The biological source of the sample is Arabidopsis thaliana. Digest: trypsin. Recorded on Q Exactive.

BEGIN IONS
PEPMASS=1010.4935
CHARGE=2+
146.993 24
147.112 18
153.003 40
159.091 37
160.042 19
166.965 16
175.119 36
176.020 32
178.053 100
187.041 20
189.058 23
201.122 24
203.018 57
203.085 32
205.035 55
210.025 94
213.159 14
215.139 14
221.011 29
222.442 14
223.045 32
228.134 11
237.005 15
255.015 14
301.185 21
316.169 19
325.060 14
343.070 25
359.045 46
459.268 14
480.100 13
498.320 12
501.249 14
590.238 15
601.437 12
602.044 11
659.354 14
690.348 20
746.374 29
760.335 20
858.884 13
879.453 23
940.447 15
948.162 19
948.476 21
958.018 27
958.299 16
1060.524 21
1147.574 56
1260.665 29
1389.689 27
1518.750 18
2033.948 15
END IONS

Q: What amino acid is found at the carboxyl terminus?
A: R, arginine.

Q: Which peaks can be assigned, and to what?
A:
y1+ 175.119
y4+ 459.268
y6+ 659.354
y7+ 746.374
y10+ 1060.524
y11+ 1147.574
y12+ 1260.665
y13+ 1389.689
y14+ 1518.750
b2+ 203.085
b3+ 316.169
b6+ 760.335
immonium W 159.091

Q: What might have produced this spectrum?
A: MALWEEISSNLSAEGINR (confidence 0.99)